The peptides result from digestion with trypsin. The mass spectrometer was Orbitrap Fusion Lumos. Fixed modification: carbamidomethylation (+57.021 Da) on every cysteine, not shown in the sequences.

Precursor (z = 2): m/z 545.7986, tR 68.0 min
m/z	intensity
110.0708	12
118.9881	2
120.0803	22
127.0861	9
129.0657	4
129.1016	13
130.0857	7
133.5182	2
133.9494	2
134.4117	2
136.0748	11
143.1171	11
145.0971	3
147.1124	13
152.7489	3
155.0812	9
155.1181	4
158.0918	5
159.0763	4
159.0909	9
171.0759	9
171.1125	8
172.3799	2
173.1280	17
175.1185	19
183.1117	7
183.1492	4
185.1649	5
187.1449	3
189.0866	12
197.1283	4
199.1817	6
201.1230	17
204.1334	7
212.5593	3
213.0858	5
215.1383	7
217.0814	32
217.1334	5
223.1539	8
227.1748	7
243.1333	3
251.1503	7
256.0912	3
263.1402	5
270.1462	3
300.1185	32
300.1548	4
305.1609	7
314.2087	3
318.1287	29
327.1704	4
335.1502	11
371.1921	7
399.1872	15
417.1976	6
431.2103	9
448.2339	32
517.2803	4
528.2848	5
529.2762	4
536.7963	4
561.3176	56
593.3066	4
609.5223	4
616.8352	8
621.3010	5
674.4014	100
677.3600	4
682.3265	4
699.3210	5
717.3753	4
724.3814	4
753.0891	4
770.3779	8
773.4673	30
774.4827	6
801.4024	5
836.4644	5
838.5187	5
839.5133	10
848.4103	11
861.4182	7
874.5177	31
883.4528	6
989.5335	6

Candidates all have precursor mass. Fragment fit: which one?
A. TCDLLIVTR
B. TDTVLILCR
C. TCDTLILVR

B. Ion types: b and y; matched: 2 for A, 11 for B and 2 for C.

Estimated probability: 0.99
What each peak is: y1-NH3 at 158.0918, internal TV-CO at 173.1280, y1 at 175.1185, internal TV-H2O at 183.1117, a2 at 189.0866, internal LI-CO at 199.1817, internal TV at 201.1230, b2 at 217.0814, internal LI at 227.1748, b3-H2O at 300.1185, internal TVL at 314.2087, b3 at 318.1287, y2 at 335.1502, b4-H2O at 399.1872, b4 at 417.1976, y3-NH3 at 431.2103, y3 at 448.2339, prec-H2O++ at 536.7963, y4 at 561.3176, y5 at 674.4014, y6 at 773.4673, y7 at 874.5177, y8 at 989.5335